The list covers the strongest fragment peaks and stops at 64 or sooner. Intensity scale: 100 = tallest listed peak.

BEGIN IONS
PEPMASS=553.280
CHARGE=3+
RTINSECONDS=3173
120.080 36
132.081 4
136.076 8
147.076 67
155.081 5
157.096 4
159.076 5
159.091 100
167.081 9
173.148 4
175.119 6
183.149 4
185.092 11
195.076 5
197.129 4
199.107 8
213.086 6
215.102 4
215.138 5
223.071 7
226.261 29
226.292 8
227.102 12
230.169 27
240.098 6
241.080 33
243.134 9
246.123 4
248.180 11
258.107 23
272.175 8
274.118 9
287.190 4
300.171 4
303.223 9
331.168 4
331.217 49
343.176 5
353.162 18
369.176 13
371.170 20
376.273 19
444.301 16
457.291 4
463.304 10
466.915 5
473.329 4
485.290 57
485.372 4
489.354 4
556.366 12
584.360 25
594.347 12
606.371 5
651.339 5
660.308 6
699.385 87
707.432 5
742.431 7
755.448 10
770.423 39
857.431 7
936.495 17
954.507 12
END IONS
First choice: [TMT6plex]-TPGVDAPSWLEEQ
Probability: 0.99
Chemical formula: C71[13C]4H113N16[15N]O25; Monoisotopic mass: 1656.8198 Da; Precursor neutral mass: 1656.818 Da
Fragment matches: y1+ at 147.076, b1+ at 331.217, b3+ at 485.290, b4+ at 584.360, b5+ at 699.385, b6+ at 770.423, b8+ at 954.507, y2-H2O+ at 258.107, b8-H2O+ at 936.495, a1+ at 303.223, a3+ at 457.291, a4+ at 556.366, a6+ at 742.431, PG internal at 155.081, GV internal at 157.096, PS-H2O internal at 167.081, PS internal at 185.092, VD internal at 215.102, LE-CO internal at 215.138, LE internal at 243.134, SW-CO internal at 246.123, WL-CO internal at 272.175, SW internal at 274.118, WL internal at 300.171, PSW-H2O internal at 353.162, PGVD internal at 369.176, PSW internal at 371.170, Imm-W at 159.091, intact tag at 230.169

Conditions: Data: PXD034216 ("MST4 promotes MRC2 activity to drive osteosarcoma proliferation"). Species sampled: Homo sapiens. The sample: strain: SaOS-2; material: osteosarcoma cells; tmt mix: MST4 overexpression and empty vector control, three replicates each. Digest: trypsin. MS2 spectra: HCD, acquired on Orbitrap Fusion.